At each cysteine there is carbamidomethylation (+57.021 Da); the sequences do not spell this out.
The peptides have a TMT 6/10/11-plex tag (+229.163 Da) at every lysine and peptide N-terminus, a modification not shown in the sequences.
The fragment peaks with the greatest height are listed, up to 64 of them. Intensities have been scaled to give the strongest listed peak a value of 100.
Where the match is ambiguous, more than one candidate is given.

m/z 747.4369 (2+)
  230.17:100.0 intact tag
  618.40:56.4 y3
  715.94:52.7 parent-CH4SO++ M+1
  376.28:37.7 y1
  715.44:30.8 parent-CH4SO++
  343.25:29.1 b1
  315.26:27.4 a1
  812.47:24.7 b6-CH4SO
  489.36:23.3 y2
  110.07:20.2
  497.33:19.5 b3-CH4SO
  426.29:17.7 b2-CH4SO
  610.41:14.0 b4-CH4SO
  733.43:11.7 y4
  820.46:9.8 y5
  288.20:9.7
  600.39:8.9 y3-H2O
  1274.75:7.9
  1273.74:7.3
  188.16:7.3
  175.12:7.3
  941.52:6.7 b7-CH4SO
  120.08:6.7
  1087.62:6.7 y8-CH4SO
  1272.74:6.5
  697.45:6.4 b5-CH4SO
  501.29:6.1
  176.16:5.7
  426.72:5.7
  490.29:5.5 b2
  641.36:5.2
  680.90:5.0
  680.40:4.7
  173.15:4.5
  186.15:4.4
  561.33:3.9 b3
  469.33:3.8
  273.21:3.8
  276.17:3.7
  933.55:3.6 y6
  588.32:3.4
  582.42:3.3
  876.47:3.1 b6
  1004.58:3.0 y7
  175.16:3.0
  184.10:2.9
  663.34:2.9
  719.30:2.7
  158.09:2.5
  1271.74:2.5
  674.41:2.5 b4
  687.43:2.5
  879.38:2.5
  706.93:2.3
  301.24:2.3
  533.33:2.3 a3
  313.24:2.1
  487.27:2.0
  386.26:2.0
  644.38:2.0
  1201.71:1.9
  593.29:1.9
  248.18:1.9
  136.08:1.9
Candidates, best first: {"LM[Oxidation]ALSN[Deamidated]EIK": "99%"}
Formula: C60[13C]8H118N12[15N]2O20S
Monoisotopic mass: 1492.8577 Da
Precursor mass error: +1.1 ppm
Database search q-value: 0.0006
Source protein: Myomesin 2 (Myom2, Q14BI5)
Residues: 1004-1012
Precursor neutral mass: 1492.859 Da

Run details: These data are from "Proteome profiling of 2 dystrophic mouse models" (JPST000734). Derived from Mus musculus. Recorded for this sample: strain: C57BL/6 background; material: tibialis anterior muscle; health: mixed: healthy and Duchenne muscular dystrophy models; time: 16 weeks of age; multiplexed genotypes: wild type, mdx, mdx52 (3 mice each); fraction: IEF fraction 31. Proteolysis was carried out with trypsin. Instrument = Q Exactive; fragmentation = HCD.